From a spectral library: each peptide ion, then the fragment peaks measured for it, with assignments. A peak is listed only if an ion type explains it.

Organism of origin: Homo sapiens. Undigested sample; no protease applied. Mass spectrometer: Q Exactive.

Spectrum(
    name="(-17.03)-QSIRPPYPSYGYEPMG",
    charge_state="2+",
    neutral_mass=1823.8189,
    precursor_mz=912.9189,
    peaks=[(136.076,23,"imm Y"),(171.077,9,"a2"),(207.080,15,"y2"),(304.133,38,"y3"),(468.258,8,"b4"),(797.434,19,"a7"),(825.426,28,"b7"),(1144.583,11,"a10"),(1172.571,9,"b10"),(1229.598,19,"b11"),(1364.670,15,"a12"),(1392.663,16,"b12"),(1493.710,100,"a13"),(1521.703,76,"b13")]
)
Confidence in the match: 99%

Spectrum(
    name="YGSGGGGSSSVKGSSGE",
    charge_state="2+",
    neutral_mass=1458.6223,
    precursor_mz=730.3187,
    peaks=[(136.076,100,"imm Y"),(148.061,21,"y1"),(184.070,14,"int GSG-H2O"),(193.097,14,"a2"),(202.084,11,"int GSG"),(205.082,18,"y2"),(221.091,46,"b2"),(292.114,12,"y3"),(564.261,43,"y6"),(663.328,26,"y7"),(750.362,19,"y8"),(837.391,44,"y9"),(1152.509,46,"y14")]
)
Confidence in the match: 99%

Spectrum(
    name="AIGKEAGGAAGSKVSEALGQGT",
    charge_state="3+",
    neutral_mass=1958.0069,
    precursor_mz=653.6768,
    peaks=[(157.134,64,"a2"),(159.077,100,"y2-H2O"),(171.113,14,"int IG"),(177.087,20,"y2"),(185.129,26,"b2"),(186.088,46,"int GQ"),(217.082,19,"int SE"),(287.136,21,"y3-H2O"),(288.119,27,"y3-NH3"),(344.157,30,"y4-H2O"),(345.139,21,"y4-NH3"),(481.282,13,"b5-H2O"),(499.289,20,"b5"),(570.328,18,"b6"),(627.347,13,"b7"),(684.367,22,"b8"),(744.364,12,"y8-H2O"),(755.406,45,"b9"),(786.378,20,"y18-H2O^2+"),(826.447,32,"b10"),(883.461,22,"b11"),(952.489,14,"b12-H2O"),(970.506,37,"b12"),(1197.653,27,"b14"),(1395.720,13,"b16-H2O"),(1413.738,52,"b16"),(1442.719,13,"y17-H2O"),(1466.760,18,"b17-H2O"),(1484.770,64,"b17"),(1569.865,12,"a18"),(1597.837,16,"b18")]
)
Confidence in the match: 99%